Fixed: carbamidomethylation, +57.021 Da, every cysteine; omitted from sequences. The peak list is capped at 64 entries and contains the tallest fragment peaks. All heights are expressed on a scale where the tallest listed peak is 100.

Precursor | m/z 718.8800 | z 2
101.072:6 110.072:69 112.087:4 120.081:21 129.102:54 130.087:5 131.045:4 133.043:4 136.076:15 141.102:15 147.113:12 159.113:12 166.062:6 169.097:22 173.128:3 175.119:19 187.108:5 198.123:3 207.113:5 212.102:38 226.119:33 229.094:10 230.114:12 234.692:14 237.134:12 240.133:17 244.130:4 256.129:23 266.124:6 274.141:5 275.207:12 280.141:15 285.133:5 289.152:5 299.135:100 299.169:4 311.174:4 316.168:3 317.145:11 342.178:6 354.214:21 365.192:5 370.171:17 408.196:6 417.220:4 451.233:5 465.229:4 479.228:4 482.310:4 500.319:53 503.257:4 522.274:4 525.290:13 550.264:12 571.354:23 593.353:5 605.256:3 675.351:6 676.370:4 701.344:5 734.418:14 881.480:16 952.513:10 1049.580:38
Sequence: (+43.01)-SVSAPAFYAPQKK [0.99]
Mods: carbamylation on the N-terminus; Molecular formula: C66H101N17O19; Monoisotopic mass: 1435.7460 Da; Precursor mass error: -0.4 ppm; Intensity explained: 73%; Source protein: Zyxin (ZYX, Q15942); Residues: 13-25; Protein's organism: Homo sapiens; Neutral mass: 1435.745 Da; Stretches of unproven order: P10-Q11
Fragment matches: Imm-Q 101.072, Imm-F 120.081, y1-H2O 129.102, y1-NH3 130.087, b1 131.045, Imm-Y 136.076, internal AP-CO 141.102, y1 147.113, internal VS-CO 159.113, internal AP 169.097, internal VS 187.108, internal PQ-CO 198.123, b2-H2O 212.102, internal PQ 226.119, b2 230.114, internal APA 240.133, internal SAP 256.129, y2 275.207, a3 289.152, b3-H2O 299.135, internal PAF 316.168, b3 317.145, internal PQK 354.214, b4-H2O 370.171, internal PAFY 479.228, y4-H2O 482.310, y4 500.319, y9++ 525.290, internal PAFYA 550.264, y5 571.354, y6 734.418, y7 881.480, y8 952.513, y9 1049.580

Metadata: The biological material was derived from Homo sapiens. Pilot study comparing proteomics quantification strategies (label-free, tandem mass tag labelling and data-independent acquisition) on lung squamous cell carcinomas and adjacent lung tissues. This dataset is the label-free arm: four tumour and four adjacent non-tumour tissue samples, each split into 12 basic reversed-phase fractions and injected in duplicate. Sample conditions: material: lung tissue; clinical group: lung squamous cell carcinoma tumor; method: label-free LC-MS/MS, Q Exactive, basic reversed-phase fractionation; fraction: bRPLC fraction 06. The data were collected using HCD fragmentation.